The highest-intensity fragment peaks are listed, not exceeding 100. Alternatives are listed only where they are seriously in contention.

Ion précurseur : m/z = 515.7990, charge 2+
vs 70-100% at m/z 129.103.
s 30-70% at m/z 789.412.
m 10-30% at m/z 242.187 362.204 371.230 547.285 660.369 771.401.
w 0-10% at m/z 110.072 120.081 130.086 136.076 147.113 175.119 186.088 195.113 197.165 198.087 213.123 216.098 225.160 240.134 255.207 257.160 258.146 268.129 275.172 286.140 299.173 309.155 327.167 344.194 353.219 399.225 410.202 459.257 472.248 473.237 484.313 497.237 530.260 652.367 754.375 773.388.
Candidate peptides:
  LKELGQSQK (99%)
PTMs: none
Calculated monoisotopic mass: 1029.5819 Da
Mass error: +1.5 ppm
Backbone bonds with an ion: 7 of 8
Source protein: Na(+)/H(+) exchange regulatory cofactor NHE-RF3 (PDZK1, Q5T2W1)
Location: 102-110
Taxon: Homo sapiens
Stretches of unproven order: G5-Q6
Fragment annotation: y(1)+ = 147.113, y(2)+ = 275.172, y(3)+ = 362.204, y(5)+ = 547.285, y(6)+ = 660.369, y(7)+ = 789.412, y(8)++ = 459.257, b(2)+ = 242.187, b(3)+ = 371.230, b(4)+ = 484.313, y(1)-H2O+ = 129.103, y(1)-NH3+ = 130.086, y(2)-H2O+ = 257.160, y(2)-NH3+ = 258.146, y(3)-H2O+ = 344.194, y(4)-H2O+ = 472.248, y(4)-NH3+ = 473.237, y(5)-NH3+ = 530.260, y(7)-H2O+ = 771.401, b(2)-NH3+ = 225.160, b(3)-H2O+ = 353.219, b(6)-NH3+ = 652.367, int. GQ = 186.088, int. QS-H2O = 198.087, int. QS = 216.098, int. LGQ = 299.173

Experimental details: This one is from Homo sapiens. The experiment used HCD for fragmentation.